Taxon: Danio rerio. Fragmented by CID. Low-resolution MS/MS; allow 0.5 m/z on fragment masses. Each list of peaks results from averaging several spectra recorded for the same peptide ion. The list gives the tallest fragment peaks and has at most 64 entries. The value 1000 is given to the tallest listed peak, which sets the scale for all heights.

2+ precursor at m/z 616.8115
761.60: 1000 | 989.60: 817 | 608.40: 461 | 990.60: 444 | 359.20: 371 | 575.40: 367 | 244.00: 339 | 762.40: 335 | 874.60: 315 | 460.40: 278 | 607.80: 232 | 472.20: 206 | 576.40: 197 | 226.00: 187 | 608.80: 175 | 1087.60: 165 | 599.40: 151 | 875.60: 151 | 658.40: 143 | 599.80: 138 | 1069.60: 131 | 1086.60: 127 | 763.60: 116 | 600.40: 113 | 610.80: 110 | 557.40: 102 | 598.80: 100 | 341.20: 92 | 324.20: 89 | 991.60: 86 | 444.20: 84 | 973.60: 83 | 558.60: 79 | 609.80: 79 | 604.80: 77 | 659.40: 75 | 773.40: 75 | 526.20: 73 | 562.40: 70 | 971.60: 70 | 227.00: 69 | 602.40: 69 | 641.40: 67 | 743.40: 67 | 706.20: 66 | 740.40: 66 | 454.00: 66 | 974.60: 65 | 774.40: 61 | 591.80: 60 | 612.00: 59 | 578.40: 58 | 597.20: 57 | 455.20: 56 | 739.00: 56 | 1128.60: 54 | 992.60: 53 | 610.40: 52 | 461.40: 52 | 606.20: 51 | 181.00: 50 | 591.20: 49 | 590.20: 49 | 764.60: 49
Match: NEDLWDSLIK
Confidence: 0.99
Elemental formula: C55H85N13O19; Matched intensity: 63%
Peak annotations: 460.40 (y(4)), 575.40 (y(5)), 761.60 (y(6)), 874.60 (y(7)), 989.60 (y(8)), 244.00 (b(2)), 359.20 (b(3)), 472.20 (b(4)), 658.40 (b(5)), 773.40 (b(6)), 973.60 (b(8)), 1086.60 (b(9)), 557.40 (y(5)-H2O), 743.40 (y(6)-H2O), 971.60 (y(8)-H2O), 341.20 (b(3)-H2O), 641.40 (b(5)-NH3), 1069.60 (b(9)-NH3), 444.20 (a(4)), 607.80 (parent-H2O 2+), 461.40 (y(4) iso1), 659.40 (b(5) iso1), 762.40 (y(6) iso1), 875.60 (y(7) iso1), 974.60 (b(8) iso1), 990.60 (y(8) iso1)